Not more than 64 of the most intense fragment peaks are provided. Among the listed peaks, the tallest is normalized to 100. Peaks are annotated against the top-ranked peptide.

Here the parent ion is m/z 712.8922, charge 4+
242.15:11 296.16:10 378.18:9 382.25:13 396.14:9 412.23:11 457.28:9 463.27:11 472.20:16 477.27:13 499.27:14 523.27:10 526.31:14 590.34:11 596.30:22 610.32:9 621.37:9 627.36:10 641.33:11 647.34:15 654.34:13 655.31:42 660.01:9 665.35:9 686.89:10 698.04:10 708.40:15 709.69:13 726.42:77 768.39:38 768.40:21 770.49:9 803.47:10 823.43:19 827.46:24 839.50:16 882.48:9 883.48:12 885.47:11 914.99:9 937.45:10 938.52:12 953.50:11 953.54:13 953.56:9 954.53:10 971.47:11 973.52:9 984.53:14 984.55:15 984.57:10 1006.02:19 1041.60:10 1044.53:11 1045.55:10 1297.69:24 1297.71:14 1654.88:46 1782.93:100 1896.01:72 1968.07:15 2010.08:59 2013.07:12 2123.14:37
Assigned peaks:
382.25  int(KPGV)
472.20  int(NLED)
477.27  b9(2+)
610.32  b6-NH3
627.36  b6
647.34  b12-NH3(2+)
655.31  y5
708.40  parent-H2O(4+)
726.42  b7
768.39  y6
827.46  y14(2+)
839.50  b8
953.54  b9
984.55  b18(2+)
1044.53  y8
1297.69  y11
1782.93  y15
1896.01  y16
1968.07  b18
2010.08  y17
2123.14  y18
Proposed sequence: IKNPSSVLNLEDLKPGVYLLEFTMK
Estimated probability: 90%
Alternative assignments: nothing close
PTMs: none
Formula: C131H214N30O38S
Calculated monoisotopic mass: 2847.5456 Da
Error: -2.1 ppm
Backbone bonds with an ion: 11 of 24
Protein: T9SS C-terminal target domain-containing protein (D1632_04245, A0A3M7LGH3)
Protein positions: 520-544
Organism: Chryseobacterium nematophagum
Neutral mass: 2847.540 Da
Stretches of unproven order: I1-S6, D12-K14, P15-V17, E21-K25

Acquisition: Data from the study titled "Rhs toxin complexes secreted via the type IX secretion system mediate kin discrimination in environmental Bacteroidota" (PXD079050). The sample was prepared from Chryseobacterium nematophagum. Experimental condition: material: culture supernatant (secreted proteins); genotype: wild type; time: overnight culture; extract: TCA precipitation. For digestion, trypsin was used. Which instrument? timsTOF HT.